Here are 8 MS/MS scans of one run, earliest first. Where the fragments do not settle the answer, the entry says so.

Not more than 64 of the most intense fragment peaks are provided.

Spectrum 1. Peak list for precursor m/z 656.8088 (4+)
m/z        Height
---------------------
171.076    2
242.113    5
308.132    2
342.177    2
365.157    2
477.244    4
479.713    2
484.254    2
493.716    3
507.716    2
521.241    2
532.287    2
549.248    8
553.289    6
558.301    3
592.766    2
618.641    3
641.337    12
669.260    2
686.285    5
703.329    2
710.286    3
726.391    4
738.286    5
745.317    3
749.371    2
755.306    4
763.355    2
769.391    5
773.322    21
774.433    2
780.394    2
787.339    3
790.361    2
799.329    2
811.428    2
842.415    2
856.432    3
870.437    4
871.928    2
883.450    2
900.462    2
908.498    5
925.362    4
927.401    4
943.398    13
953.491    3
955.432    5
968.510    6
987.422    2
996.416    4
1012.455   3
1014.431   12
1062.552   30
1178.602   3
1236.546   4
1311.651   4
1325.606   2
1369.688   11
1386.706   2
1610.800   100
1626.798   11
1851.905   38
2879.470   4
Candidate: GDRGENGSP[Oxidation]GAP[Oxidation]GAP[Oxidation]GHPGPP[Oxidation]GPVGPSGK
Reliability: 0.30
Alternatives: anything else 0.70
Explained peaks:
171.076 internal P[Oxidation]G
242.113 internal P[Oxidation]GA
507.716 b11^2
669.260 b7-NH3
686.285 b7
749.371 y17^2
755.306 b8-H2O
773.322 b8
811.428 y9
908.498 y10
925.362 b10-H2O
943.398 b10
996.416 b11-H2O
1014.431 b11
1062.552 y12
1369.688 y15
1610.800 y18
1851.905 y21

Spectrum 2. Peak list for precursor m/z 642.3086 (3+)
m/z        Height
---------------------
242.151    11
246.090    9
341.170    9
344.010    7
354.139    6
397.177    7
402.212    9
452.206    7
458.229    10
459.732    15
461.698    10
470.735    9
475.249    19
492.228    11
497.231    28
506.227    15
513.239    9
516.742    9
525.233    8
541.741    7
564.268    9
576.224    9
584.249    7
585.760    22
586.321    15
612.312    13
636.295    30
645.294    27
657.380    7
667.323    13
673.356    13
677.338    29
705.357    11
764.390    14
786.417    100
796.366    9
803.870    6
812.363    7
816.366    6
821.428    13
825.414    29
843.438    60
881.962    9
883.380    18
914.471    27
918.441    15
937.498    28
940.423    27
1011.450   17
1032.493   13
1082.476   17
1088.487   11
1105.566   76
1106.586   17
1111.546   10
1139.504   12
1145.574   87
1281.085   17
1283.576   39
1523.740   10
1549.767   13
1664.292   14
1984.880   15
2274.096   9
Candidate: GERGPP[Oxidation]GESGAAGP[Oxidation]SGPIGSR
Reliability: 0.40
Alternatives: GERGP[Oxidation]PGESGAAGP[Oxidation]SGPIGSR 0.30; anything else 0.30
The site of the modification is ambiguous.
Explained peaks for the leading candidate:
461.698 b10-H2O^2
497.231 b11-H2O^2
506.227 b11^2
541.741 b12^2
586.321 y6
636.295 parent-H2O^3
667.323 b7
673.356 y7
786.417 y8
796.366 b8
803.870 b18^2
825.414 y9-H2O
843.438 y9
883.380 b9
914.471 y10
940.423 b10
1011.450 b11
1082.476 b12
1111.546 y13-H2O
1139.504 b13

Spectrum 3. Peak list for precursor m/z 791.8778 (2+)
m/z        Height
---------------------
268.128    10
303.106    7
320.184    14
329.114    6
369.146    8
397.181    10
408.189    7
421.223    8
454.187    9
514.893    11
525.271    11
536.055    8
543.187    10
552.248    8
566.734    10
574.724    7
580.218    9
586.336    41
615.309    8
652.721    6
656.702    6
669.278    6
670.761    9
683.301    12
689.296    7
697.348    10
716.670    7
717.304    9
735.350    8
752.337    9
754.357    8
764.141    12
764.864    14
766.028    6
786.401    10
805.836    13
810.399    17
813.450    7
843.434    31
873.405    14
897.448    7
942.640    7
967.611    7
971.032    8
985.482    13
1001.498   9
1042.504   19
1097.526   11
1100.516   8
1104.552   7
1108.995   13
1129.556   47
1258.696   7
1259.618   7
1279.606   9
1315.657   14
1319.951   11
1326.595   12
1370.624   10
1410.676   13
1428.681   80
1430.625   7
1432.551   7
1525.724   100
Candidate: GPP[Oxidation]GESGAAGP[Oxidation]SGPIGSR
Reliability: 0.30
Alternatives: GPP[Oxidation]GESGAAGPSGP[Oxidation]IGSR 0.10; anything else 0.60
The site of the modification is ambiguous.
Explained peaks for the leading candidate:
268.128 b3
454.187 b5
586.336 y6
669.278 b8
754.357 y17-H2O^2
786.401 y8
843.434 y9
897.448 y10-NH3
1129.556 y13
1410.676 y16-H2O
1428.681 y16
1525.724 y17

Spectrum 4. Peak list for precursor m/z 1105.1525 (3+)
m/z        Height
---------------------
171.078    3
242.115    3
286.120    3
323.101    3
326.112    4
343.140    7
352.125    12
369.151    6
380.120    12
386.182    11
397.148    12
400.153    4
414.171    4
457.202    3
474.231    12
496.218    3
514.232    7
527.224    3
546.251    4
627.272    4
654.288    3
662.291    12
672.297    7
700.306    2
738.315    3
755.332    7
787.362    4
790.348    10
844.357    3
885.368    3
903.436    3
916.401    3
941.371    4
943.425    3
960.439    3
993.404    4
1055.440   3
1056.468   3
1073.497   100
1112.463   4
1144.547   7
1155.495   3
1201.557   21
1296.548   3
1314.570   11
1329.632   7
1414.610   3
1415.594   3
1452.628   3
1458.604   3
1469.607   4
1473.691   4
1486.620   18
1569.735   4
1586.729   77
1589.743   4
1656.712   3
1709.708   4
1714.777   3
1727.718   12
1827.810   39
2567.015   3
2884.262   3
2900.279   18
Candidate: unidentified

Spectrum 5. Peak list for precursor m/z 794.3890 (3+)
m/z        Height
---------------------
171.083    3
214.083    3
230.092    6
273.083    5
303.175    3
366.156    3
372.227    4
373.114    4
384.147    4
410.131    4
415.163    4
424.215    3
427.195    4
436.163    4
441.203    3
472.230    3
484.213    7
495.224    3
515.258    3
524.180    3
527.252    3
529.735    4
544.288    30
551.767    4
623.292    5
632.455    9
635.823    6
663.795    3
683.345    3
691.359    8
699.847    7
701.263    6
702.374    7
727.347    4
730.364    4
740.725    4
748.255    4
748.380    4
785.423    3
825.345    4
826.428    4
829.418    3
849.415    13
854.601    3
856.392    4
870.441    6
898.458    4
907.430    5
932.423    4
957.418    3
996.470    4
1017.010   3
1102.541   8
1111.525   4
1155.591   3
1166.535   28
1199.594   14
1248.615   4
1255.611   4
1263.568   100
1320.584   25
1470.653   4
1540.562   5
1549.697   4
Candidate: unknown

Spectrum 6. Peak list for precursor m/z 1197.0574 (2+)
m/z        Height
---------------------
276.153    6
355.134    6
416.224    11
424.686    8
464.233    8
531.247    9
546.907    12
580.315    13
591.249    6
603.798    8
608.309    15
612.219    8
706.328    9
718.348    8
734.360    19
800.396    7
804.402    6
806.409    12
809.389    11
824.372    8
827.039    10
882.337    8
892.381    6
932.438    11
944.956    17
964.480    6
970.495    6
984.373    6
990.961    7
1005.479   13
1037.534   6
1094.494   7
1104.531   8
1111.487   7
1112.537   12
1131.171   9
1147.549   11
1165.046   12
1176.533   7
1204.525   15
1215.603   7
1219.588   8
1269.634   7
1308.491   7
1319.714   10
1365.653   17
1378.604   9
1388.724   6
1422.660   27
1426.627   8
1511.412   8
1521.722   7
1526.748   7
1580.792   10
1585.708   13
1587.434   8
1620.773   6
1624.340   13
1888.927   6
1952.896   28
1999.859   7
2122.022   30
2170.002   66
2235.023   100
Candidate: TGPP[Oxidation]GP[Oxidation]P[Oxidation]GVVGPQGPTGETGPM[Oxidation]GER
Reliability: 0.10
Alternatives: TGP[Oxidation]P[Oxidation]GPP[Oxidation]GVVGPQGPTGETGPM[Oxidation]GER 0.10; TGPP[Oxidation]GP[Oxidation]P[Oxidation]GVVGPQGPTGETGP[Oxidation]MGER 0.05; TGP[Oxidation]P[Oxidation]GPP[Oxidation]GVVGPQGPTGETGP[Oxidation]MGER 0.05; anything else 0.70
The site of the modification is ambiguous.
Explained peaks for the leading candidate:
706.328 y14-H2O^2
892.381 y8
964.480 b11
1165.046 parent-CH4SO^2
1204.525 y12
1422.660 y15-CH4SO
1521.722 y16-CH4SO
1585.708 y16
2235.023 y23

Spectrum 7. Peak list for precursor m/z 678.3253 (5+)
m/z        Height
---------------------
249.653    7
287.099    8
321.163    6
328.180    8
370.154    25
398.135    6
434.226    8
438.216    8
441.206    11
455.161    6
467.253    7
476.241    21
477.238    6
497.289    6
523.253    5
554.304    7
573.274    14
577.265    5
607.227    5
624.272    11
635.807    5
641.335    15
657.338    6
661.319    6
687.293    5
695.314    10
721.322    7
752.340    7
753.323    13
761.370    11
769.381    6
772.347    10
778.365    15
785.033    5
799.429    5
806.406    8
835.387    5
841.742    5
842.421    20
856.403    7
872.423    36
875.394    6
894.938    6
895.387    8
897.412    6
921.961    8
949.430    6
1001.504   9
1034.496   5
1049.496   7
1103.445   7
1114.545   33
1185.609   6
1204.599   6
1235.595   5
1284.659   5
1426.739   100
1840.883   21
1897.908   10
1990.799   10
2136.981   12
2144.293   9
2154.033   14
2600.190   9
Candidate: GNDGAVGAAGPP[Oxidation]GPTGPTGPP[Oxidation]GFP[Oxidation]GAAGAKGEAGP[Oxidation]QGAR
Reliability: 0.30
Alternatives: anything else 0.70
Explained peaks:
287.099 b3
398.135 b5-NH3
441.206 internal P[Oxidation]GAAGA
476.241 y16^3
523.253 internal PP[Oxidation]GPTG
624.272 b8-H2O
657.338 y15^2
695.314 b9-H2O
752.340 b10-H2O
753.323 b10-NH3
872.423 y19^2
1034.496 y36^3
1114.545 y12
1185.609 y13
1204.599 y27^2
1840.883 y20
1897.908 y21

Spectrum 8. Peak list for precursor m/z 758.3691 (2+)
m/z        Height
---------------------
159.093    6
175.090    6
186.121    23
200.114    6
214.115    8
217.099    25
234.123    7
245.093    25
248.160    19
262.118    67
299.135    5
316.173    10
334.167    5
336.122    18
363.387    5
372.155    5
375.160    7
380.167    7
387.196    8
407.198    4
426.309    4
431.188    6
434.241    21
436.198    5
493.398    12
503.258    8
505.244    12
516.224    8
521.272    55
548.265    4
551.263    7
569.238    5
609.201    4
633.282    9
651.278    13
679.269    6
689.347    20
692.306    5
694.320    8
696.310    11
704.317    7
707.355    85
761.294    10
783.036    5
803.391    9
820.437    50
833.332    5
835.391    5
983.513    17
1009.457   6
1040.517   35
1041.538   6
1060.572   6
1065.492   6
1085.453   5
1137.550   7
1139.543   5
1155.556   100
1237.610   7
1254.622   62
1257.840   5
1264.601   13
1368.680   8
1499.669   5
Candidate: FNVDGYIWSWTK
Reliability: 0.99
Error: +2.8 ppm | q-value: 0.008 | Residues whose order the peaks leave open: T11-K12
Explained peaks:
159.093 W immonium
234.123 a2
245.093 b2-NH3
248.160 y2
262.118 b2
336.122 internal DGY
434.241 y3
503.258 y4-H2O
521.272 y4
679.269 b6-NH3
689.347 y5-H2O
696.310 b6
707.355 y5
820.437 y6
983.513 y7
1040.517 y8
1137.550 y9-H2O
1155.556 y9
1237.610 y10-NH3
1254.622 y10
1368.680 y11

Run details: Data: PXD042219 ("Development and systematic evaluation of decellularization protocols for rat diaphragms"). The sample material stems from Rattus norvegicus. The study compares decellularization protocols for rat diaphragms using 1% or 0.1% sodium dodecyl sulfate or 4% sodium deoxycholate, applied by orbital shaking or retrograde perfusion through the vena cava. Decellularized matrices were assessed by DNA quantification, biomechanics, histology, electron microscopy and proteomics. About 5 mg decellularized diaphragm tissue was homogenized and lyophilized, then digested by filter-aided sample preparation (FASP). Nano-LC (UltiMate 3000) coupled to an ESI-QTOF Impact II mass spectrometer. Cleavage enzyme: trypsin. Instrument for these spectra: impact II.